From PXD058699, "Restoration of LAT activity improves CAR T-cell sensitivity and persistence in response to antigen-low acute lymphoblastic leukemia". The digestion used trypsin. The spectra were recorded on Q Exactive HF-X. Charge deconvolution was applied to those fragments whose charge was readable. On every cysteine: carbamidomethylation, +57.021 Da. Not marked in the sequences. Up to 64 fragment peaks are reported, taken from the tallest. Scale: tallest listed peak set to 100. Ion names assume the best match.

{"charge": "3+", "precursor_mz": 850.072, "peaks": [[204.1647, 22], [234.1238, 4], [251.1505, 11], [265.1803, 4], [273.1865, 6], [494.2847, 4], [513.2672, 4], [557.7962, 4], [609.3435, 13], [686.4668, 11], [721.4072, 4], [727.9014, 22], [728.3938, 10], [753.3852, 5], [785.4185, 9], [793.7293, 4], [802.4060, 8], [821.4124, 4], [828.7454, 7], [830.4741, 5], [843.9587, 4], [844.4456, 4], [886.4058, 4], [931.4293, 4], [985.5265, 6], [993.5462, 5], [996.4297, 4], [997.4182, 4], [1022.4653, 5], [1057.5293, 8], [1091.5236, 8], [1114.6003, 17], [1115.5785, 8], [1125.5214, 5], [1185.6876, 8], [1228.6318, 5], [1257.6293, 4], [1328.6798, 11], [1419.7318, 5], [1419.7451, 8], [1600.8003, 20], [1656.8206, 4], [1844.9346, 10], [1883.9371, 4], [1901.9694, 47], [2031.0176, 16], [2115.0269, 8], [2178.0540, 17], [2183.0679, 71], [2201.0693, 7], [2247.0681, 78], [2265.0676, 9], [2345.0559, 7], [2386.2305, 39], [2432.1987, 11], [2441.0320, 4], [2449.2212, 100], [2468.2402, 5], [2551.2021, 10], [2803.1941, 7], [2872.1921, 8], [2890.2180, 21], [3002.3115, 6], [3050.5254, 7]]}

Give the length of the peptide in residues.
Its length is 21 residues.

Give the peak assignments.
204.1647 -> b2, 273.1865 -> b3-H3PO4, 557.7962 -> y9 2+, 609.3435 -> y5, 727.9014 -> y12 2+, 785.4185 -> y13 2+, 828.7454 -> p-CH4SO 3+, 1228.6318 -> y10, 1844.9346 -> y15, 1901.9694 -> y16, 2031.0176 -> y17, 2178.0540 -> y18, 2247.0681 -> y19-H3PO4, 2345.0559 -> y19

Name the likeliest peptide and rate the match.
1) AK(+4)S(ph)M(ox)EGFQDLLNMR(+6)PDQSNVR(+6) (prob. 99%)

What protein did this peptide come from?
Solute carrier family 12 member 6 (SLC12A6, Q9UHW9), residues 1062 to 1082.